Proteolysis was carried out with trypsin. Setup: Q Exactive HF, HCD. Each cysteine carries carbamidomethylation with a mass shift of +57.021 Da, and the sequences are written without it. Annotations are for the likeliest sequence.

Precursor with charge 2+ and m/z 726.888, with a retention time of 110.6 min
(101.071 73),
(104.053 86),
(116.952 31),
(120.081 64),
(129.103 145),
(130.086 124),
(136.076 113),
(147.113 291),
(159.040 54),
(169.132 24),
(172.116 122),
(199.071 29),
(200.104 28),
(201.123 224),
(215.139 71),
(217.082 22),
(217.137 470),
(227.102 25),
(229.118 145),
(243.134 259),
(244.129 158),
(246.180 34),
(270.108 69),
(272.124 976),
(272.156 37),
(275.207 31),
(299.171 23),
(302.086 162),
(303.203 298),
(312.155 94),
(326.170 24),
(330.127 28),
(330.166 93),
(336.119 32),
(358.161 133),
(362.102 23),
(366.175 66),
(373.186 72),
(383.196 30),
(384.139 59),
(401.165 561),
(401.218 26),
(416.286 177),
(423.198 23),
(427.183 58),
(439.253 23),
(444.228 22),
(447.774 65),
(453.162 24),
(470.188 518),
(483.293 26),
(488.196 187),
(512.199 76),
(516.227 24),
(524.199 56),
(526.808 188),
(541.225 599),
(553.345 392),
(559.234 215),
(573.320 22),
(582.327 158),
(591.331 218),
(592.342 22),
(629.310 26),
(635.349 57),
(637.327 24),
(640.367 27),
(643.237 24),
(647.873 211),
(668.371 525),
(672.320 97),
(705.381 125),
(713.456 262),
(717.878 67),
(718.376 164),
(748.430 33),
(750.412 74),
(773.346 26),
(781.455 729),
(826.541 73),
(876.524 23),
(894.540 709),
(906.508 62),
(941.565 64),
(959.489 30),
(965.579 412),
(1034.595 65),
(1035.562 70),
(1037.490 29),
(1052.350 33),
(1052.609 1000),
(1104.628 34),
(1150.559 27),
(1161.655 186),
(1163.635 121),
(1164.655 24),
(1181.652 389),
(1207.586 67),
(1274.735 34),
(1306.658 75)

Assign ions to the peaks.
  147.11 y1
  246.18 y2
  303.20 y3
  416.29 y4
  553.35 y5
  668.37 y6
  781.46 y7
  894.54 y8
  447.77 y8^2
  965.58 y9
  483.29 y9^2
  1052.61 y10
  526.81 y10^2
  1181.65 y11
  591.33 y11^2
  647.87 y12^2
  159.04 b1
  272.12 b2
  401.17 b3
  488.20 b4
  559.23 b5
  672.32 b6
  1037.49 b9
  1207.59 b11
  1306.66 b12
  129.10 y1-H2O
  130.09 y1-NH3
  876.52 y8-H2O
  1034.60 y10-H2O
  1163.64 y11-H2O
  582.33 y11-H2O^2
  470.19 b4-H2O
  541.23 b5-H2O
  244.13 a2
  717.88 p-H2O^2
  718.38 p-NH3^2
  199.07 internal-ES-H2O
  201.12 internal-LD-CO
  215.14 internal-IE-CO
  217.08 internal-ES
  229.12 internal-LD
  243.13 internal-IE
  312.16 internal-IES-H2O
  330.17 internal-IES
  366.18 internal-LDH
  423.20 internal-DHLG

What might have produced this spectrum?
[+43.0058]-DIESALLDHLGVK [probable]